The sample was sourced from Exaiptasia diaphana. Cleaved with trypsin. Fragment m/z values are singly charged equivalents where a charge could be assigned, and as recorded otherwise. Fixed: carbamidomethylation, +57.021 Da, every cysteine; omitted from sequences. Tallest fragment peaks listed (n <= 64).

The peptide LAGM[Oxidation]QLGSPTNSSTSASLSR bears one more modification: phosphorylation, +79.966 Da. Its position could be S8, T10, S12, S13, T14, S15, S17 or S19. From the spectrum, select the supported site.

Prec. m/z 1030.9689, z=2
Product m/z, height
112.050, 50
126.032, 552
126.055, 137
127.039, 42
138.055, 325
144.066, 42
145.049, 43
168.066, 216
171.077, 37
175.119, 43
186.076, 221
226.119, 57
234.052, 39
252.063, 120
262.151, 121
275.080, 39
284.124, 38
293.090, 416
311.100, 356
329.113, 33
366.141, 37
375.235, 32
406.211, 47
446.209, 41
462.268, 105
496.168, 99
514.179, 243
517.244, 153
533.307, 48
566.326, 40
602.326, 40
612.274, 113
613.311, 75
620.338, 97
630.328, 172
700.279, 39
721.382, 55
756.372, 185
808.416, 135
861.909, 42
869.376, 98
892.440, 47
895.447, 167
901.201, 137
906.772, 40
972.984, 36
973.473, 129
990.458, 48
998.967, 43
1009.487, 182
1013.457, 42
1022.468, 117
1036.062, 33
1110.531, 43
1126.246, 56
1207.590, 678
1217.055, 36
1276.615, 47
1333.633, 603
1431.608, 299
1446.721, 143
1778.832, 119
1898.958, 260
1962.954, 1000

Compatible with y11 at 1110.531 and y12 at 1207.590: S8. Not compatible: T10. Ion evidence (y9 at 895.447, y10 at 1009.487 and y12 at 1207.590) fits S8, not S12. The ion evidence from y9 at 895.447, y10 at 1009.487 and y12 at 1207.590 matches a modified S8 and not a modification on S13. The site is S8, that is, LAGM[Oxidation]QLGS[Phospho]PTNSSTSASLSR.

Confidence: 0.99
Fragment ions: 175.119 (y1); 262.151 (y2); 375.235 (y3); 446.209 (int(GM[Oxidation]QL)); 462.268 (y4); 517.244 (b5); 533.307 (y5); 566.326 (b6-CH4SO); 602.326 (y6-H2O); 620.338 (y6); 630.328 (b6); 721.382 (y7); 756.372 (b8-H3PO4); 808.416 (y8); 895.447 (y9); 998.967 (parent-CH4SO(2+)); 1009.487 (y10); 1110.531 (y11); 1207.590 (y12); 1276.615 (y13-H3PO4); 1333.633 (y14-H3PO4); 1431.608 (y14); 1446.721 (y15-H3PO4); 1778.832 (y18-H3PO4)